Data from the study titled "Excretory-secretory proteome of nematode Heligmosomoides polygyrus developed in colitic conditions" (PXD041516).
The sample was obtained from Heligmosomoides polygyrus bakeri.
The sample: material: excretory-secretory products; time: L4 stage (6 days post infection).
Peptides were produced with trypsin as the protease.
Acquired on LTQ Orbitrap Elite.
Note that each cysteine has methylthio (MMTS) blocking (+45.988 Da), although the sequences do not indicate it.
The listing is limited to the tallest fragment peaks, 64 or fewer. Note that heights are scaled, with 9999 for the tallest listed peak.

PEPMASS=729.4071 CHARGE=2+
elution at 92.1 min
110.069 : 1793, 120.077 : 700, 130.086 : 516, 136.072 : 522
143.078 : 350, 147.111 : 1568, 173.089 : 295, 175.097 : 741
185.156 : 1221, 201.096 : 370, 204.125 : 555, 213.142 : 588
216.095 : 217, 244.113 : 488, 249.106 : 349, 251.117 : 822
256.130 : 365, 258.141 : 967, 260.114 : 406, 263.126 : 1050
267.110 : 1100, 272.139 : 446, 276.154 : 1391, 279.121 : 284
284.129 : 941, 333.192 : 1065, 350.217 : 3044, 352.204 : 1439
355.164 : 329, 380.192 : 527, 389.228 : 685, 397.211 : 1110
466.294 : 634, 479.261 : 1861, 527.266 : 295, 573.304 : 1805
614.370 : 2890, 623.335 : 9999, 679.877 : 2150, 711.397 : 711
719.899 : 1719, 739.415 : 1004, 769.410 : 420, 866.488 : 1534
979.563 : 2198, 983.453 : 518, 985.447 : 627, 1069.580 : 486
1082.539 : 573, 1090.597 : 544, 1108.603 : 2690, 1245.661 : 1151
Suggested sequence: VLHELFKW[Oxidation]IEK
Est. probability: 0.40
Explained peaks: 110.069 [imm. H], 130.086 [y1-NH3], 147.111 [y1], 258.141 [y2-H2O], 267.110 [internal HE], 276.154 [y2], 350.217 [b3], 380.192 [internal LHE], 479.261 [b4], 573.304 [y4-H2O], 623.335 [y9++], 679.877 [y10++], 739.415 [b6], 866.488 [y6], 979.563 [y7], 1069.580 [b8], 1090.597 [y8-H2O], 1108.603 [y8], 1245.661 [y9]